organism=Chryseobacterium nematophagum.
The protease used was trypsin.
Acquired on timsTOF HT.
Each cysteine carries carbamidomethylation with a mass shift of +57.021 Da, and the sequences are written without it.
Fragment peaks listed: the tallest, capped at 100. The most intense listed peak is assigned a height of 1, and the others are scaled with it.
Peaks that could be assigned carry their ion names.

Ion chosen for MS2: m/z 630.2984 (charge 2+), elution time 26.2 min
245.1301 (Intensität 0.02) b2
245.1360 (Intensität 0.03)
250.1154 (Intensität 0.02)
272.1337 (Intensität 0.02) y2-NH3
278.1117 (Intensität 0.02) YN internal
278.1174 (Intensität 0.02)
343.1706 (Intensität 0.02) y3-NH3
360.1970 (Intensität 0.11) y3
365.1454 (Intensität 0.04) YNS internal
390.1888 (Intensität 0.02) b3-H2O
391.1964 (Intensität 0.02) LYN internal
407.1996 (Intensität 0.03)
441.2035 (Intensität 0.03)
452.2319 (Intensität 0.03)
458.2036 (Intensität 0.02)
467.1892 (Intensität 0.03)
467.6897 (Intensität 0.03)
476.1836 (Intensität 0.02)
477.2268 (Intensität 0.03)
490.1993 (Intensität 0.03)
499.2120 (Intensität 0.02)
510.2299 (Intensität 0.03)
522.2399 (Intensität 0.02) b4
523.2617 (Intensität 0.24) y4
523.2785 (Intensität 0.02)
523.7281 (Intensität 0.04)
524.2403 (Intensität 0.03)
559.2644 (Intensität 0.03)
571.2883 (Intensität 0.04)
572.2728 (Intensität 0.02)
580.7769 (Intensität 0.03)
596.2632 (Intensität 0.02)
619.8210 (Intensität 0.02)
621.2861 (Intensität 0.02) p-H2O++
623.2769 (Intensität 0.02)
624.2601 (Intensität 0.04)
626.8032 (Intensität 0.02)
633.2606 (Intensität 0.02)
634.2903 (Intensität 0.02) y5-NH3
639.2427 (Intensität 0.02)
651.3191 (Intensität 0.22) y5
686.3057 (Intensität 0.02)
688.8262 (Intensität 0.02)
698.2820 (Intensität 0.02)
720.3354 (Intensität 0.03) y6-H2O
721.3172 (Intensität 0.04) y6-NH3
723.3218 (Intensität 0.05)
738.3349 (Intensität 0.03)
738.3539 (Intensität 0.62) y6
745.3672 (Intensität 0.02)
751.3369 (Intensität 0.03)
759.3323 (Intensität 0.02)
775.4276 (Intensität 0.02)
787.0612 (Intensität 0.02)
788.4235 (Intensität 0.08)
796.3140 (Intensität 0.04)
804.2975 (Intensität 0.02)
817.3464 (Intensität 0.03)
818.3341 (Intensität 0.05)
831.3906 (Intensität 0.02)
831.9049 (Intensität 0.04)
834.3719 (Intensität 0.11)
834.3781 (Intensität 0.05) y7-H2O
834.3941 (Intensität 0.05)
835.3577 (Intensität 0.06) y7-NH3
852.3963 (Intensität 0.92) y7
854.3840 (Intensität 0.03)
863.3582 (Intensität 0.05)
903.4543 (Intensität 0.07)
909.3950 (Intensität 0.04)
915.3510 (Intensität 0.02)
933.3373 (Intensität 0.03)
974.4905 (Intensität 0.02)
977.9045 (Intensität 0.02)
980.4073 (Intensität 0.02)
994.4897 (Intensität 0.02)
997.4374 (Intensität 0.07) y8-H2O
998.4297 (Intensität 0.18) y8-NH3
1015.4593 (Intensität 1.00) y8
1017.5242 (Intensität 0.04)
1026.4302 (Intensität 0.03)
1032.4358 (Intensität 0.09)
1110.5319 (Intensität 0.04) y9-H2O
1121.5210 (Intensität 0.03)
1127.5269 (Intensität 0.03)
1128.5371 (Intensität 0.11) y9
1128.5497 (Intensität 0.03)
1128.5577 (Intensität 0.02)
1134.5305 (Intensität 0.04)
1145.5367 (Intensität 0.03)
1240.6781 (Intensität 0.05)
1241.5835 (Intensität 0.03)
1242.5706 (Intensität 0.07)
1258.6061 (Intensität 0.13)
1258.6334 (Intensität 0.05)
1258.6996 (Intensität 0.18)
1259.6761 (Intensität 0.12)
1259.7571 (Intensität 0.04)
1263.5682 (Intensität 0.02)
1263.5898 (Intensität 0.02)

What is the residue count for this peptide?
A total of 10 residues.

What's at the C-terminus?
Arginine, written R.

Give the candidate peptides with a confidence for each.
MLYNSQYANR
ID confidence: 99%